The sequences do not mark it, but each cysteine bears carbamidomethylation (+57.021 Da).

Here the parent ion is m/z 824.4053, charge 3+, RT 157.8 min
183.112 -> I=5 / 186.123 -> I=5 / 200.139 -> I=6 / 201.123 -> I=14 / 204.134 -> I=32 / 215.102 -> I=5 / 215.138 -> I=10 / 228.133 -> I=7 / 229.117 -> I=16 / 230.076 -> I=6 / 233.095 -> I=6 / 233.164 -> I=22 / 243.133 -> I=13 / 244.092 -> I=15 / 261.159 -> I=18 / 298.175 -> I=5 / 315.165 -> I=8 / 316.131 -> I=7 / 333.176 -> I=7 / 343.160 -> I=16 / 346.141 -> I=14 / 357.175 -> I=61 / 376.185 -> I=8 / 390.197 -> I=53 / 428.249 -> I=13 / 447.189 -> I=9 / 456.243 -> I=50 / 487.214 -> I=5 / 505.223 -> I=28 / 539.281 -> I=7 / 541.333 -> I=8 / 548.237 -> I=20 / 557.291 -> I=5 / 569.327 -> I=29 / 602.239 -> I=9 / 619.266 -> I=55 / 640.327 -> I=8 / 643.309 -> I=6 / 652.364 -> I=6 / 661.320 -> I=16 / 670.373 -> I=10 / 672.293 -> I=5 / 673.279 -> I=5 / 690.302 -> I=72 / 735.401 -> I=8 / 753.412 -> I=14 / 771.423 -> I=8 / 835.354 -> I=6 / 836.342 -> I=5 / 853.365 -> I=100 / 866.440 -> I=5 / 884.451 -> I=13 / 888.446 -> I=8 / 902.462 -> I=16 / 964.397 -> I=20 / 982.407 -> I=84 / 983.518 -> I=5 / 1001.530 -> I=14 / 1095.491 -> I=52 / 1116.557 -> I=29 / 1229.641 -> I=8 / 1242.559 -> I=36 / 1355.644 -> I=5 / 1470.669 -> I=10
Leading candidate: LDQVITTMVDIFLEYANDGEGK
Chance of being right: 99%
Formula: C109H171N25O38S; Share of listed intensity explained: 91%; Bonds covered: 19 of 21; Source protein: Protein S100-A5-like (s100w, A0A671WB74); Residues: 4-25; Species: Sparus aurata
Labelled peaks: y2-H2O+ (186.123); internal QV-CO (200.139); a2+ (201.123); y2+ (204.134); internal VD (215.102); internal IT (215.138); internal QV (228.133); b2+ (229.117); internal ND (230.076); internal TM (233.095); internal IF-CO (233.164); internal LE (243.133); internal DQ (244.092); internal IF (261.159); y3-H2O+ (315.165); y3+ (333.176); internal DQV (343.160); internal MVD (346.141); b3+ (357.175); internal DIF (376.185); y4+ (390.197); a4+ (428.249); internal TMVD (447.189); b4+ (456.243); y5-H2O+ (487.214); y5+ (505.223); a5+ (541.333); b5+ (569.327); y6-NH3+ (602.239); y6+ (619.266); b6-H2O+ (652.364); b6+ (670.373); y7-H2O+ (672.293); y7-NH3+ (673.279); y7+ (690.302); b7-H2O+ (753.412); b7+ (771.423); y8-H2O+ (835.354); y8-NH3+ (836.342); y8+ (853.365); b8-H2O+ (884.451); b8+ (902.462); y9-H2O+ (964.397); y9+ (982.407); b9-H2O+ (983.518); b9+ (1001.530); y10+ (1095.491); b10+ (1116.557); b11+ (1229.641); y11+ (1242.559); y12+ (1355.644); y13+ (1470.669)

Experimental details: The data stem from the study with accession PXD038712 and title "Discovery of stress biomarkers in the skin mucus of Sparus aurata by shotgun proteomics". Taxon: Sparus aurata. Enzymatic digestion was performed using trypsin. Run on Q Exactive.